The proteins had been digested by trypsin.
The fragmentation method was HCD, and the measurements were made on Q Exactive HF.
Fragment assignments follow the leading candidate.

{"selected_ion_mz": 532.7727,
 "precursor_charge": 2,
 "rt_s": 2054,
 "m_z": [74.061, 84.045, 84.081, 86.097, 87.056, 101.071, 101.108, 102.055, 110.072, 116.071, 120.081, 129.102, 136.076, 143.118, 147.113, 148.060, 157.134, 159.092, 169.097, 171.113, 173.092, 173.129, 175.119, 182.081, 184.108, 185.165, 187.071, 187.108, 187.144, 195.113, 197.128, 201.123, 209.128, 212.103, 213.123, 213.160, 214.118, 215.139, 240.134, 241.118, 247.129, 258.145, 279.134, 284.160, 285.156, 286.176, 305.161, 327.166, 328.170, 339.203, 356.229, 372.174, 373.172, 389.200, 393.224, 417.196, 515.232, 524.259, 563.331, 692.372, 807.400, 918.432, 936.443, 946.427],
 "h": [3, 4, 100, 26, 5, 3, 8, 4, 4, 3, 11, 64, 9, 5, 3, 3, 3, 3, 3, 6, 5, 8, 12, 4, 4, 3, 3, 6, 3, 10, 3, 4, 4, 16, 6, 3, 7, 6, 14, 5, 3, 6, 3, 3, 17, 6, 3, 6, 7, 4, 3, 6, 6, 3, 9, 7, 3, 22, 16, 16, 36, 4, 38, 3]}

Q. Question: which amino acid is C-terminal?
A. R, arginine.

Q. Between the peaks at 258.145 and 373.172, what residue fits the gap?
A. Gap: 115.027 | Match: aspartate (D) | Residue mass: 115.027

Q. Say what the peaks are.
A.
| m/z | ion |
|---|---|
| 175.12 | y1+ +R |
| 393.22 | y3+ +AF |
| 563.33 | y5+ +GI |
| 692.37 | y6+ +E |
| 807.40 | y7+ +D |
| 936.44 | y8+ +E |
| 258.15 | b2+ +KE |
| 373.17 | b3+ +D |
| 305.16 | y2-NH3+ |
| 918.43 | y8-H2O+ |
| 240.13 | b2-H2O+ |
| 241.12 | b2-NH3+ |
| 101.11 | a1+ |
| 524.26 | p-NH3++ |
| 84.05 | immonium E-H2O |
| 84.08 | immonium K-NH3 |
| 86.10 | immonium L/I |
| 102.06 | immonium E |
| 120.08 | immonium F |

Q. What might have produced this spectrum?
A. KEDEGIAFR
Match confidence: very strong, 99%
Close rivals: n/a

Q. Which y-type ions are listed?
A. y1, y3, y5, y6, y7 and y8.